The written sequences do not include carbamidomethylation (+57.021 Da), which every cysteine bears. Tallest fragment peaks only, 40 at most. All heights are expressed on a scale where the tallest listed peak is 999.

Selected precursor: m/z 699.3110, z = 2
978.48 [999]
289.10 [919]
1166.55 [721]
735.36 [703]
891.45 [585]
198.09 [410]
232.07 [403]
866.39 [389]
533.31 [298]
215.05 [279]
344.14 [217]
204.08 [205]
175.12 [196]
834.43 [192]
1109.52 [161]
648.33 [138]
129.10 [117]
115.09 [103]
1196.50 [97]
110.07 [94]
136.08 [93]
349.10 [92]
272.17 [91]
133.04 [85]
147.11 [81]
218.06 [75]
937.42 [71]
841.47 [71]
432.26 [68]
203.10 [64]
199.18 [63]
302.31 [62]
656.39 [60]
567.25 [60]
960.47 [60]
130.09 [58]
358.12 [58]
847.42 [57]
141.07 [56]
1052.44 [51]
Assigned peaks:
imm(C(cam)): 133.04
y1: 175.12
a2: 204.08
internal CG: 218.06
b2: 232.07
b3: 289.10
internal CGM: 349.10
y4: 432.26
y5: 533.31
y6: 648.33
y7: 735.36
y8: 834.43
y9: 891.45
y10-H2O: 960.47
y10: 978.48
y11: 1109.52
y12: 1166.55
Top candidate: ACGMSGVSDTSAVR
Estimated confidence: almost certain, 99%
Chemical formula: C53H92N18O22S2
Calculated mass: 1396.6075 Da
Explained intensity: 69%
Neutral mass: 1396.607 Da
Order not fixed by the main ion series: A1-C2, S11-V13
Apparently also in the isolation window: TTGSDAPAMSMSSR, 2+, precursor 699.80. Ions: b2 203.10, y5 567.25, y8 866.39, y9 937.42, y12 1196.50

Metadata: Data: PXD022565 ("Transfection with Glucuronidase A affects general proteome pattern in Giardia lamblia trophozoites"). Taxon: Giardia duodenalis assemblage B. Sample details: strain: WBC6; material: trophozoites; genotype: wild type (untransfected); medium: modified TYI-S-33. Digest: trypsin. Fragmentation by HCD; spectra measured on Q Exactive HF.